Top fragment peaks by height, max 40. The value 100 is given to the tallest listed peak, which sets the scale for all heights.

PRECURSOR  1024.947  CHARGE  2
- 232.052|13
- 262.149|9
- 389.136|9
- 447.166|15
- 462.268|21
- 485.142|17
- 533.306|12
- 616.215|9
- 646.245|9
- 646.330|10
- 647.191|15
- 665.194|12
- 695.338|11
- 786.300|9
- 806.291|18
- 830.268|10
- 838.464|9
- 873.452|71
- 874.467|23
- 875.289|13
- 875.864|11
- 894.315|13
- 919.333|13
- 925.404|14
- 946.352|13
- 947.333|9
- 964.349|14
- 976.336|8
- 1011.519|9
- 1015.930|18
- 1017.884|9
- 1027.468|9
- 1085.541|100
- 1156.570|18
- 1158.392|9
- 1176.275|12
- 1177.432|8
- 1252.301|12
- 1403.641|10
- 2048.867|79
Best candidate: AEVC[Carbamidomethyl]ADC[Carbamidomethyl]SAPDPGWASISR, probability 0.90
Modified residues: carbamidomethylation on C4 and carbamidomethylation on C7
Calculated monoisotopic mass: 2047.8728 Da
Explained intensity: 46%
Backbone bonds with an ion: 8 of 18
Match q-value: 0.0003
Protein match: ARF GTPase-activating protein GIT1 (Git1, Q68FF6)
Location: 8-26
Protein's organism: Mus musculus
Precursor neutral mass: 2047.879 Da
Stretches of unproven order: A1-D6, P10-D11, P12-W14, S16-I17, S18-R19
Peak annotations:
262.149 y2
462.268 y4
533.306 y5
646.245 b6
806.291 b7
873.452 y8
875.289 b8-H2O
946.352 b9-H2O
964.349 b9
1015.930 precursor-H2O²⁺
1085.541 y10
1156.570 y11
1403.641 y13

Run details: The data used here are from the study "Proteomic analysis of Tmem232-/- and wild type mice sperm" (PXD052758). The sample was taken from Mus musculus. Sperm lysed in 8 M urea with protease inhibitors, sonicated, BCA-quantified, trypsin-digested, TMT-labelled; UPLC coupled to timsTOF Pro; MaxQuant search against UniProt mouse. Conditions of this sample: material: sperm from caudal epididymis; time: 8 weeks old; multiplexed genotypes: Tmem232 knockout and wild type. For digestion, trypsin was used. The mass spectrometer used for acquisition was timsTOF Pro. Fragment peaks have been charge-reduced to 1+ wherever their charge could be determined.